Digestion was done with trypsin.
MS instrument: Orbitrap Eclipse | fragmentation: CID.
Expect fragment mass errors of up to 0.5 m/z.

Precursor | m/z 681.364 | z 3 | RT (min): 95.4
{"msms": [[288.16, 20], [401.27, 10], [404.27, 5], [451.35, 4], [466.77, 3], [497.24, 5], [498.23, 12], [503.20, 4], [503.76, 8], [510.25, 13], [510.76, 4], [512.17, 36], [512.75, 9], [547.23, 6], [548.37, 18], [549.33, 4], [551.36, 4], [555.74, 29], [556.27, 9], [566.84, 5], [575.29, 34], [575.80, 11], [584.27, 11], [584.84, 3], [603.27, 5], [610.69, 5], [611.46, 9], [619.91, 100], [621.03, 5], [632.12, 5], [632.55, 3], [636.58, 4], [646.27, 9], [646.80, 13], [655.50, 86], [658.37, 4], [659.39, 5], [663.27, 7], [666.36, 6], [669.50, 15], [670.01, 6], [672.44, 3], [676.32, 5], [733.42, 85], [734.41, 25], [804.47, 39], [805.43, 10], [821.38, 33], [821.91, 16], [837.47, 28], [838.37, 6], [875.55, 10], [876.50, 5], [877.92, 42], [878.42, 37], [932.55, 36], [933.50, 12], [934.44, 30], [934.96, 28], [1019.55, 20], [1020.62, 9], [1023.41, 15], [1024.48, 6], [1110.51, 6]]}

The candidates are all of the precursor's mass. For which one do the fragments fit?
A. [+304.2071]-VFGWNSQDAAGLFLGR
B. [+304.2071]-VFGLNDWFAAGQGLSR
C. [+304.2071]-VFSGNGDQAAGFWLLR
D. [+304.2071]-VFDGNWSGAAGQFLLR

Answer: D

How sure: confident, 99%
Explained peaks: 288.16 y2+; 401.27 y3+; 404.27 b1+; 466.77 y9++; 510.25 y10++; 548.37 y4+; 549.33 y4+ iso1; 551.36 b2+; 555.74 b7++; 575.29 b8-H2O++; 584.27 b8++; 603.27 y11++; 619.91 b9++; 646.27 b10-H2O++; 655.50 b10++; 658.37 y5-H2O+; 659.39 y5-NH3+; 666.36 b3+; 676.32 y5+; 733.42 y6+; 734.41 y6+ iso1; 804.47 y7+; 805.43 y7+ iso1; 821.38 b13++; 837.47 b5+; 838.37 b5+ iso1; 875.55 y8+; 876.50 y8+ iso1; 877.92 b14++; 932.55 y9+; 933.50 y9+ iso1; 934.44 b15++; 1019.55 y10+; 1020.62 y10+ iso1; 1023.41 b6+; 1024.48 b6+ iso1; 1110.51 b7+